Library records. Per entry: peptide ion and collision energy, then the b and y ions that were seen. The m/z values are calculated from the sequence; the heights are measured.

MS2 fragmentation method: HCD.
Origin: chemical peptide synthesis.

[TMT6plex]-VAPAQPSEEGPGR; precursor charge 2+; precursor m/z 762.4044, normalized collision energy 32
175.12 Th / 8 "y1"
329.19 Th / 5 "y3"
329.24 Th / 86 "b1"
386.21 Th / 53 "y4"
400.28 Th / 100 "b2"
497.33 Th / 2 "b3"
515.26 Th / 18 "y5"
562.77 Th / 3 "y11^2"
568.37 Th / 10 "b4"
598.29 Th / 5 "y12^2"
644.30 Th / 1 "y6"
696.42 Th / 34 "b5"
828.38 Th / 24 "y8"
880.51 Th / 2 "b7"
956.44 Th / 3 "y9"
1009.55 Th / 7 "b8"
1027.48 Th / 4 "y10"
1124.53 Th / 48 "y11"
1138.59 Th / 12 "b9"
1195.57 Th / 34 "y12"
1349.69 Th / 3 "b12"

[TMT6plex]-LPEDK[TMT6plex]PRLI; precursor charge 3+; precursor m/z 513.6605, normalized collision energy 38
132.10 Th / 3 "y1"
245.19 Th / 4 "y2"
343.25 Th / 48 "b1"
428.30 Th / 100 "y5^2"
485.82 Th / 15 "y6^2"
498.34 Th / 12 "y4"
521.32 Th / 54 "b5^2"
569.35 Th / 10 "b3"
569.85 Th / 3 "b6^2"
598.86 Th / 63 "y8^2"
684.38 Th / 33 "b4"
1196.72 Th / 3 "y8"

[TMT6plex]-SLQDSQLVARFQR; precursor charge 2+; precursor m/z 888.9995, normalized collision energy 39
175.12 Th / 54 "y1"
303.18 Th / 8 "y2"
317.20 Th / 63 "b1"
430.29 Th / 38 "b2"
450.25 Th / 22 "y3"
552.82 Th / 41 "y9^2"
558.34 Th / 30 "b3"
610.33 Th / 4 "y10^2"
664.38 Th / 19 "b10^2"
673.37 Th / 100 "b4"
677.38 Th / 5 "y5"
730.90 Th / 5 "y12^2"
737.91 Th / 5 "b11^2"
760.40 Th / 16 "b5"
801.94 Th / 21 "b12^2"
888.46 Th / 45 "b6"
1001.55 Th / 24 "b7"
1017.60 Th / 3 "y8"
1100.61 Th / 14 "b8"
1104.63 Th / 23 "y9"
1171.65 Th / 7 "b9"

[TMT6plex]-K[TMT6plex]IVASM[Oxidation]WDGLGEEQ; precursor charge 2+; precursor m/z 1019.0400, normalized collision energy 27
147.08 Th / 16 "y1"
276.12 Th / 17 "y2"
405.16 Th / 3 "y3"
462.18 Th / 15 "y4"
575.27 Th / 7 "y5"
587.43 Th / 16 "b1"
632.29 Th / 34 "y6"
645.89 Th / 9 "b7^2"
700.51 Th / 11 "b2"
703.40 Th / 100 "b8^2"
731.91 Th / 40 "b9^2"
747.32 Th / 9 "y7"
788.45 Th / 92 "b10^2"
799.58 Th / 24 "b3"
816.96 Th / 38 "b11^2"
870.62 Th / 21 "b4"
881.48 Th / 89 "b12^2"
933.39 Th / 8 "y8"
946.01 Th / 97 "b13^2"
957.65 Th / 11 "b5"
1080.43 Th / 1 "y9"
1104.69 Th / 10 "b6"
1167.46 Th / 2 "y10"
1238.50 Th / 2 "y11"
1290.76 Th / 8 "b7"
1405.79 Th / 17 "b8"
1462.81 Th / 4 "b9"
1575.90 Th / 6 "b10"

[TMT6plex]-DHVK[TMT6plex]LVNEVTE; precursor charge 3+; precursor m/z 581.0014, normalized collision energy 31
148.06 Th / 16 "y1"
241.63 Th / 1 "b2^2"
249.11 Th / 39 "y2"
291.17 Th / 1 "b3^2"
345.20 Th / 5 "b1"
348.18 Th / 1 "y3"
469.79 Th / 17 "b4^2"
482.26 Th / 6 "b2"
526.34 Th / 19 "b5^2"
575.87 Th / 33 "b6^2"
580.84 Th / 33 "y8^2"
581.32 Th / 40 "b3"
632.89 Th / 19 "b7^2"
697.41 Th / 100 "b8^2"
698.90 Th / 4 "y10^2"
746.95 Th / 40 "b9^2"
797.47 Th / 7 "b10^2"

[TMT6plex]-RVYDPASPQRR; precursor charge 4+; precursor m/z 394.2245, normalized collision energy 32
166.11 Th / 1 "y2^2"
175.12 Th / 13 "y1"
193.64 Th / 5 "b1^2"
243.17 Th / 1 "b2^2"
271.16 Th / 2 "y7^3"
278.67 Th / 4 "y4^2"
322.19 Th / 4 "y5^2"
324.71 Th / 5 "b3^2"
357.70 Th / 6 "y6^2"
382.22 Th / 100 "b4^2"
386.27 Th / 1 "b1"
406.23 Th / 76 "y7^2"
430.75 Th / 13 "b5^2"
463.74 Th / 1 "y8^2"
466.26 Th / 12 "b6^2"
467.26 Th / 2 "b10^3"
509.78 Th / 6 "b7^2"
545.28 Th / 2 "y9^2"
556.33 Th / 3 "y4"
558.31 Th / 1 "b8^2"
643.36 Th / 2 "y5"
648.40 Th / 2 "b3"
714.40 Th / 2 "y6"
763.43 Th / 3 "b4"